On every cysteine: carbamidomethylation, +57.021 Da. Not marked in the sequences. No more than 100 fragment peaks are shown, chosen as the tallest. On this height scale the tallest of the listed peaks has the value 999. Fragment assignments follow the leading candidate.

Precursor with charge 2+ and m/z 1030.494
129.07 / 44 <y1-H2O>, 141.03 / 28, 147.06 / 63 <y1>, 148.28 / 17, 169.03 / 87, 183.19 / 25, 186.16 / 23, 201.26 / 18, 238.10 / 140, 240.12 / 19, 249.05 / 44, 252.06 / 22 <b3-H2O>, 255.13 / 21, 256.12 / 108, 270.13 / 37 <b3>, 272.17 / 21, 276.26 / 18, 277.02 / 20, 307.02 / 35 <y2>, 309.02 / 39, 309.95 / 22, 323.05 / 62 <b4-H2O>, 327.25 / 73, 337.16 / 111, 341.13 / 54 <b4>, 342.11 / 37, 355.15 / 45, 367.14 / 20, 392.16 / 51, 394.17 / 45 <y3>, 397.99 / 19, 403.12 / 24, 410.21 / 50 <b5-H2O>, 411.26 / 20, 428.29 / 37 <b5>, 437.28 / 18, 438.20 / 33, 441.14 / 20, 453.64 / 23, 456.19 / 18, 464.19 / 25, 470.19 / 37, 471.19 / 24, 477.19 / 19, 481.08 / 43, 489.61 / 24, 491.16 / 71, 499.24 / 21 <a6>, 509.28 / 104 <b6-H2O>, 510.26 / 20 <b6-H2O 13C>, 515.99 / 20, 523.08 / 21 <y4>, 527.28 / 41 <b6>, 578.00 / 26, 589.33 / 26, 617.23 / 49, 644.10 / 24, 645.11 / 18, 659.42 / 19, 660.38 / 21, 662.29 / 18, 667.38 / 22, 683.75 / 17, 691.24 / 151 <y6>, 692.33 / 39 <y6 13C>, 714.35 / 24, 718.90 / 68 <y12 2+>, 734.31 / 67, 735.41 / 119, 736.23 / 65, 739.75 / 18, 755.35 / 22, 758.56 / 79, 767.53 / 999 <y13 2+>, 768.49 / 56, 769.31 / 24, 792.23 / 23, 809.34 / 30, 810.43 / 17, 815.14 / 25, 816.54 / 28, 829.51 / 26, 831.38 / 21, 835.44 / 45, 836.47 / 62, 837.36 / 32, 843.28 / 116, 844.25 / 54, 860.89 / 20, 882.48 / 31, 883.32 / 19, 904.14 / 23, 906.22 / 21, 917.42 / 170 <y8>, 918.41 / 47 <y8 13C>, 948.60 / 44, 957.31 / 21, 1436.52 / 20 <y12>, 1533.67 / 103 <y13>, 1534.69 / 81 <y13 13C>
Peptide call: TAPASVPPFQFPEPAESCK
ID confidence: firm
Modified residues: only the fixed ones | Molecular formula: C93H138N22O29S | Explained intensity: 45% | Cleavages seen: 11 of 18 | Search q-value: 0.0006 | Source protein: Alpha-fetoprotein (Afp, P02772) | Protein's organism: Mus musculus

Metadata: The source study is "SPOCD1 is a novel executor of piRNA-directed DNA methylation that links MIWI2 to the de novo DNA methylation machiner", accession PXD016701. Origin (species): Mus musculus. Digestion: trypsin. Peptides were fragmented with HCD and the spectra were recorded on Orbitrap Fusion Lumos. Expect fragment mass errors of up to 0.5 m/z.